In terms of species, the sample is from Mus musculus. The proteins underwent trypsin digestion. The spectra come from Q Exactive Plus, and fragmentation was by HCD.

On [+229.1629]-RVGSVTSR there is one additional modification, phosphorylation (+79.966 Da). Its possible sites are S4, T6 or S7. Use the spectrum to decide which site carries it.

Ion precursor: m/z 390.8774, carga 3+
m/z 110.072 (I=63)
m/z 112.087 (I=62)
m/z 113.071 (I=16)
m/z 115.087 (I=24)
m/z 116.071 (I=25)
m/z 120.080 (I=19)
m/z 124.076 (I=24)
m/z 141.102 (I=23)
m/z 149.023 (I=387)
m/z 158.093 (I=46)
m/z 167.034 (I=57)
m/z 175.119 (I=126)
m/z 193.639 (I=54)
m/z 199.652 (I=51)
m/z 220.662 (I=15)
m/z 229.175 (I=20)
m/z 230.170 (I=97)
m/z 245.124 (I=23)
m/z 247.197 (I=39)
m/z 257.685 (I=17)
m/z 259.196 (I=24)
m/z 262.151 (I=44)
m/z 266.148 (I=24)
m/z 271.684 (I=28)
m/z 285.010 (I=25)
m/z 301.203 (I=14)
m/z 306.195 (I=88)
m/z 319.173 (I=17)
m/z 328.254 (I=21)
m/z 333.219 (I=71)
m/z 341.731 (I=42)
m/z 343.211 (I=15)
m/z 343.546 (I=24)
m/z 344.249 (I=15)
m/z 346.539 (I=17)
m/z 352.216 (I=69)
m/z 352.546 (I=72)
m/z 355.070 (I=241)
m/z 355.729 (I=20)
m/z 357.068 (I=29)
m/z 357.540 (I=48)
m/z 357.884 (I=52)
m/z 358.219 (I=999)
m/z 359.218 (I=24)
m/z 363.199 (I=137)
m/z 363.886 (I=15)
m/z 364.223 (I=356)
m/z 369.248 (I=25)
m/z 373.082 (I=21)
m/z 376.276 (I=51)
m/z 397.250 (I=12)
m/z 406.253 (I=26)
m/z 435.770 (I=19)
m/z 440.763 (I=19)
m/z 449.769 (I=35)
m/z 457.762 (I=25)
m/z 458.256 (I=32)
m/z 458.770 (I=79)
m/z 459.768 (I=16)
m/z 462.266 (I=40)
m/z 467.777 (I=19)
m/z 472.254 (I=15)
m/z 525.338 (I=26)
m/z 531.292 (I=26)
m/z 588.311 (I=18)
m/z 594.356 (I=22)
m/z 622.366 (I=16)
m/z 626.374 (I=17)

Checked against y3 at 363.199 and y4 at 462.266: S4 fits, no fit for T6. The evidence from y2 at 262.151, y3 at 363.199 and y4 at 462.266 fits S4 and not S7. The site is S4, that is, [+229.1629]-RVGS[+79.9663]VTSR.

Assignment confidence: 99%
Fragment matches:
ion	m/z
immonium R-NH3	112.087
y1-NH3	158.093
y1	175.119
b1++	193.639
cleaved tag	230.170
y2-NH3	245.124
y2	262.151
y5-H3PO4++	266.148
b3++	271.684
b4-H3PO4++	306.195
b5-H3PO4++	355.729
p-H3PO4+++	358.219
y3	363.199
b6-H3PO4++	406.253
b7-H3PO4++	449.769
y4	462.266
b3-NH3	525.338
y5-H3PO4	531.292
y6-H3PO4	588.311